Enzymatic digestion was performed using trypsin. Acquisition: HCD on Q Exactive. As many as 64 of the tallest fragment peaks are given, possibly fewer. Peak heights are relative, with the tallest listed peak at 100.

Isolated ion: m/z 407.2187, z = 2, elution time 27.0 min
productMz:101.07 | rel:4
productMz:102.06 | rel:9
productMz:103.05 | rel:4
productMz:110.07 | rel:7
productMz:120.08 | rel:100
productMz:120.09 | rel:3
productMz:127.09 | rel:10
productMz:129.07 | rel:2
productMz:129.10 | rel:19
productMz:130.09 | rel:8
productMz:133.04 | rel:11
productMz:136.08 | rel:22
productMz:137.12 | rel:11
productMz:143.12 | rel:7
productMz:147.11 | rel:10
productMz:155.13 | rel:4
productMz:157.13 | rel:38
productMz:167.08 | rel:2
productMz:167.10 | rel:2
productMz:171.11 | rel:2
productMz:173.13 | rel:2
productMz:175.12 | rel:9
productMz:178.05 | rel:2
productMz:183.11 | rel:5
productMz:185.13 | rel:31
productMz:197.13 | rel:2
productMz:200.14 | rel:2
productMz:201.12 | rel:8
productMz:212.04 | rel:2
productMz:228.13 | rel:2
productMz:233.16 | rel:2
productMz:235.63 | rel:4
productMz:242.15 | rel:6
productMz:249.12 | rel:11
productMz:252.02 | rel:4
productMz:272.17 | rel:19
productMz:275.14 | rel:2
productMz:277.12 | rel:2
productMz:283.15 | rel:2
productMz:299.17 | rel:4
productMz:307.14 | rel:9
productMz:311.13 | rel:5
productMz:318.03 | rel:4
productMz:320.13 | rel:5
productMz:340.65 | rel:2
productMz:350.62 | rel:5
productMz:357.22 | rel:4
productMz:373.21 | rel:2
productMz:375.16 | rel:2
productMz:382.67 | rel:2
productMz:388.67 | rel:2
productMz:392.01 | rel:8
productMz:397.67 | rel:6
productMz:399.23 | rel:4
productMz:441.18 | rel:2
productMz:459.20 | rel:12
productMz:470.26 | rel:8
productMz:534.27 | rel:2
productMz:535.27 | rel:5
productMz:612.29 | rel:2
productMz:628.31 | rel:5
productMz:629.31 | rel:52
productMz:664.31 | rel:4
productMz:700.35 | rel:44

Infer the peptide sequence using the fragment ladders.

Precursor: m/z 407.2187; charge: 2+; neutral mass: 812.423 Da.

The y series is read from the C-terminus and starts from water plus a proton (19.018):
y? 299.17: +280.15 = a gap, not read here
y? 459.20: +160.03 = C(+57.02)
y? 700.35: +241.15 = a gap that could be L/I + Q
Step from the last y ion to MH+: 113.08 = L/I

The b ions, taken from the N-terminus, build up from a proton (1.007):
b2 185.13: +184.12 = a gap that could be A + L/I
b3 242.15: +57.02 = G
b? 629.31: +387.16 = a gap, not read here
Gap from the last b ion to MH+ - H2O: 166.11 = R(+10.01)

Between the cleavages of b 185.13 and y 700.35, by the precursor mass: 71.04 = A
Between the cleavages of b 242.15 and y 459.20, by the precursor mass: 113.09 = L/I
Between the cleavages of b 629.31 and y 299.17, by the precursor mass: 114.04 = N

The matching sequence is IAGLC(cam)NR(+10), which has a calculated mass of 812.420 Da. These steps cannot tell L from I.

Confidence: 99%
Assigned peaks:
299.17: y2 +NR(+10)
459.20: y3 +C(cam)
700.35: y6 +AGL
185.13: b2 +IA
242.15: b3 +G
629.31: b6 +LC(cam)N
612.29: b6-NH3
157.13: a2
133.04: immonium C(cam)